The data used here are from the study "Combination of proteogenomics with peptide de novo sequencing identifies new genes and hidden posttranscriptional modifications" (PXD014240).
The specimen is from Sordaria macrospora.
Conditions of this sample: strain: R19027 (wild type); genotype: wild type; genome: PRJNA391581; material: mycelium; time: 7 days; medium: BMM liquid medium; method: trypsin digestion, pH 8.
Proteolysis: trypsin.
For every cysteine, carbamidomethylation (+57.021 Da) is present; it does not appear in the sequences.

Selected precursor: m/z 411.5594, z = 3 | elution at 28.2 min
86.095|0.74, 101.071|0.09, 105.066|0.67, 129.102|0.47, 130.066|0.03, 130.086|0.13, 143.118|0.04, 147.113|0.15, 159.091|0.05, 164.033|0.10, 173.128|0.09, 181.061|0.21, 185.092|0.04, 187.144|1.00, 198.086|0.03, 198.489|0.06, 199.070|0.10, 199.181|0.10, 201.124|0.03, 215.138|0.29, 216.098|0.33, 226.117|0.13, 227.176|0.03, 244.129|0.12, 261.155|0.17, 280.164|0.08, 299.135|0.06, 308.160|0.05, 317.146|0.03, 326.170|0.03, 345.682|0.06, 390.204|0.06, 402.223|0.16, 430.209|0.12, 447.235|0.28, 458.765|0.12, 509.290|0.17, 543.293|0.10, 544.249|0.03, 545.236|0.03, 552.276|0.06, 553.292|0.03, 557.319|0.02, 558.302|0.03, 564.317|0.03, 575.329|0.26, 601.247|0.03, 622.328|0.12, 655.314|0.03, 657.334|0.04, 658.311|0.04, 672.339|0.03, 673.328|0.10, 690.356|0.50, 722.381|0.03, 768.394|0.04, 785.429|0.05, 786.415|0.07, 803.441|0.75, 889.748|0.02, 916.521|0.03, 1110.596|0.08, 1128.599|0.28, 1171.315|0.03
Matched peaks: 147.113 (y1 +K), 261.155 (y2 +N), 447.235 (y3 +W), 575.329 (y4 +K), 690.356 (y5 +D), 345.682 (y5^2+), 803.441 (y6 +L), 402.223 (y6^2+), 916.521 (y7 +L), 458.765 (y7^2+), 509.290 (y8^2+ +T), 216.098 (b2 +SQ), 317.146 (b3 +T), 129.102 (y1-18), 130.086 (y1-17), 244.129 (y2-17), 430.209 (y3-17), 557.319 (y4-18), 558.302 (y4-17), 672.339 (y5-18), 673.328 (y5-17), 785.429 (y6-18), 786.415 (y6-17), 1128.599 (y9-17), 564.317 (y9-18^2+), 198.086 (b2-18), 199.070 (b2-17), 299.135 (b3-18), 187.144 (int(TL-28)), 199.181 (int(LL-28)), 215.138 (int(TL)), 227.176 (int(LL)), 543.293 (int(LDKW)), 544.249 (int(DKWN)), 86.095 (immonium L/I), 101.071 (immonium Q), 159.091 (immonium W)
Candidates: {"SQTLLDKWNK": "99%"}
Theoretical neutral mass: 1231.6561 Da
Mass error: +0.2 ppm
Explained intensity: 76%
Backbone bonds with an ion: 8 of 9
Protein: PWWP domain-containing protein (SMACR_04341, A0A8S9A1I4)
Location: 517-526
Neutral mass: 1231.656 Da